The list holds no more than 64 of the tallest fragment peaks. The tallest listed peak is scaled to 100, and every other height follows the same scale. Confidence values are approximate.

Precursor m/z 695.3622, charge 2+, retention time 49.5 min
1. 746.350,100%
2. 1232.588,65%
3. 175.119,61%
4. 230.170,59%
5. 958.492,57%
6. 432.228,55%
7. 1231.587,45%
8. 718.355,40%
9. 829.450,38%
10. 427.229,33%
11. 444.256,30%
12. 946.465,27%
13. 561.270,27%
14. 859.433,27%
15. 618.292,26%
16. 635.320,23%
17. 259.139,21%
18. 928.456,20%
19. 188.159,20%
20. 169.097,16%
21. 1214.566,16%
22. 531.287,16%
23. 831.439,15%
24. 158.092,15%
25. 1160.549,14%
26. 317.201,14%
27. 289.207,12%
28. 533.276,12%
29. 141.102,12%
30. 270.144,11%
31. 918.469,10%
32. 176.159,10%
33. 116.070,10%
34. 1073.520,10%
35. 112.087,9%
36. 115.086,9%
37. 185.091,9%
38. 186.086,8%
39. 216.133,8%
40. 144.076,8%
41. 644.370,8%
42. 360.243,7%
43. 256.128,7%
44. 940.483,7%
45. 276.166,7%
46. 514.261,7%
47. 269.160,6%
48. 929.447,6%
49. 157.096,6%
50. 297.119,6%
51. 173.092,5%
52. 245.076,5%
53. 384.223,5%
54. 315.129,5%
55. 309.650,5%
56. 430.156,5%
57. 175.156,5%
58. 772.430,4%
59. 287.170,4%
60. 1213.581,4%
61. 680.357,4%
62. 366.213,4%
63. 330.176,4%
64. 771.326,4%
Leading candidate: (tmt)-SDEGQLSPATR (99%)
Modifications: a TMT 6/10/11-plex tag on the N-terminus; Monoisotopic mass: 1388.7099 Da; Precursor mass error: -0.0 ppm; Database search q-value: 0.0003; Observed mass: 1388.710 Da; Order not fixed by the main ion series: P8-A9
Interpreted peaks:
1. 746.350,100% = b5+
2. 1232.588,65% = ?
3. 175.119,61% = y1+
4. 230.170,59% = cleaved tag
5. 958.492,57% = y9+
6. 432.228,55% = b2+
7. 1231.587,45% = ?
8. 718.355,40% = a5+
9. 829.450,38% = y8+
10. 427.229,33% = y4-NH3+
11. 444.256,30% = y4+
12. 946.465,27% = b7+
13. 561.270,27% = b3+
14. 859.433,27% = b6+
15. 618.292,26% = b4+
16. 635.320,23% = ?
17. 259.139,21% = y2-NH3+
18. 928.456,20% = b7-H2O+
19. 188.159,20% = ?
20. 169.097,16% = internal PA
21. 1214.566,16% = ?
22. 531.287,16% = y5+
23. 831.439,15% = a6+
24. 158.092,15% = y1-NH3+
25. 1160.549,14% = ?
26. 317.201,14% = b1+
27. 289.207,12% = a1+
28. 533.276,12% = a3+
29. 141.102,12% = internal PA-CO
30. 270.144,11% = internal PAT
31. 918.469,10% = a7+
32. 176.159,10% = ?
33. 116.070,10% = ?
34. 1073.520,10% = y10+
35. 112.087,9% = immonium R-NH3
36. 115.086,9% = ?
37. 185.091,9% = internal SP
38. 186.086,8% = internal GQ
39. 216.133,8% = ?
40. 144.076,8% = ?
41. 644.370,8% = y6+
42. 360.243,7% = ?
43. 256.128,7% = internal SPA
44. 940.483,7% = y9-H2O+
45. 276.166,7% = y2+
46. 514.261,7% = y5-NH3+
47. 269.160,6% = ?
48. 929.447,6% = b7-NH3+
49. 157.096,6% = internal SP-CO
50. 297.119,6% = internal EGQ-H2O
51. 173.092,5% = internal AT
52. 245.076,5% = internal DE
53. 384.223,5% = ?
54. 315.129,5% = internal EGQ
55. 309.650,5% = ?
56. 430.156,5% = internal DEGQ
57. 175.156,5% = ?
58. 772.430,4% = y7+
59. 287.170,4% = ?
60. 1213.581,4% = ?
61. 680.357,4% = ?
62. 366.213,4% = ?
63. 330.176,4% = y3-NH3+
64. 771.326,4% = ?

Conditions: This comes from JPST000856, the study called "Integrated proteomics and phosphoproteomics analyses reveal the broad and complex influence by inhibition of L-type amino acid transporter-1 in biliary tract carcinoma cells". The sample analysed here came from Homo sapiens. Recorded for this sample: strain: KKU-100; material: biliary tract cancer cells; extract: whole proteome. Enzymatic digestion was performed using trypsin. Note that the instrument was Q Exactive.